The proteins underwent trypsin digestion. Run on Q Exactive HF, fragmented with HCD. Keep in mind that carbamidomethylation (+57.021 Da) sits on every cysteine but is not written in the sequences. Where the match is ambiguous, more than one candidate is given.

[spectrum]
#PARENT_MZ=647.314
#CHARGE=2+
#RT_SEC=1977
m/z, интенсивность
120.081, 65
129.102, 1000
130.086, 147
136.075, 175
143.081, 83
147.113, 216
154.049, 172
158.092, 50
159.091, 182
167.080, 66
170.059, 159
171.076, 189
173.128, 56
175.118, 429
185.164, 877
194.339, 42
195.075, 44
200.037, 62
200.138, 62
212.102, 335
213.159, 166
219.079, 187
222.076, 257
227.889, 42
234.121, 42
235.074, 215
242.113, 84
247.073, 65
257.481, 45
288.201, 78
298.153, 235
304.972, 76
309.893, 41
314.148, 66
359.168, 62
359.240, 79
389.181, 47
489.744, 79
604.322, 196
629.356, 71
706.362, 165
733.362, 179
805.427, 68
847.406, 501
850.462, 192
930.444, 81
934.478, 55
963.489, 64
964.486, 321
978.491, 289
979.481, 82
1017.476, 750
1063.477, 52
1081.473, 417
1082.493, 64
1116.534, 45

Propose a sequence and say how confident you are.
IVSM[+15.9949]NENMALR (confidence 99%)

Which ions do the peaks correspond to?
[(158.092, "y1-17"), (175.118, "y1"), (185.164, "a2"), (213.159, "b2"), (288.201, "y2"), (359.240, "y3"), (604.322, "y5"), (733.362, "y6"), (847.406, "y7"), (930.444, "y8-64"), (1017.476, "y9-64"), (1081.473, "y9")]